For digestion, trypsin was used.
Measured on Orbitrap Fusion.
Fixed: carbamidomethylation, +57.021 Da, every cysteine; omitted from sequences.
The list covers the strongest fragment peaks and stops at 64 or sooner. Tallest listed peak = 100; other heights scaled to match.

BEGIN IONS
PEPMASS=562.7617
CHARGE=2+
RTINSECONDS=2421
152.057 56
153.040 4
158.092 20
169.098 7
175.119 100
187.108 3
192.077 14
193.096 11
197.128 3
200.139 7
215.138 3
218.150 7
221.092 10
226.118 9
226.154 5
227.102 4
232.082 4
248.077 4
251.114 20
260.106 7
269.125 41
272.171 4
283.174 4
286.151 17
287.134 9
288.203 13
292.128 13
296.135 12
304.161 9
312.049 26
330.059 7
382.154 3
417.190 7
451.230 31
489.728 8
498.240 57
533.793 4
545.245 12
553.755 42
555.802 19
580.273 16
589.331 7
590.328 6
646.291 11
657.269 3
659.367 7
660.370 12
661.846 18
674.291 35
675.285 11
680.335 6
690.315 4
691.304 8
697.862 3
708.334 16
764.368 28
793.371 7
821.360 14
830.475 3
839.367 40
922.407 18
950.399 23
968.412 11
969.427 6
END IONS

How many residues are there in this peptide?
Length: 8 residues.

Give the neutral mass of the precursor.
1123.509 Da, i.e. (m/z − 1.00728) × 2.

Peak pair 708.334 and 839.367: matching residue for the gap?
Between the peaks lies a gap of 131.033, matching methionine (M), for which the residue mass is 131.040.

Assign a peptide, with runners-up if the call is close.
1. ERMQEFER [99%]

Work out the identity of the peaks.
175.12 y1 | 498.24 y7 2+ | 553.76 p-H2O 2+ | 269.13 b2-NH3 | 839.37 y6 | 674.29 b5 | 451.23 y3 | 950.40 b7 | 158.09 y1-NH3 | 922.41 a7 | 286.15 b2 | 580.27 y4 | 708.33 y5 | 821.36 b6 | 545.25 b4 | 304.16 y2 | 287.13 y2-NH3 | 691.30 y5-NH3 | 489.73 y7-NH3 2+ | 793.37 a6 | 417.19 b3 | 260.11 int MQ | 690.32 y5-H2O | 657.27 b5-NH3

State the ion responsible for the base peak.
Ion y1 is the peak at m/z 175.119: the last residue (R), charge 1+.

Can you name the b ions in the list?
b2, b3, b4, b5, b6 and b7.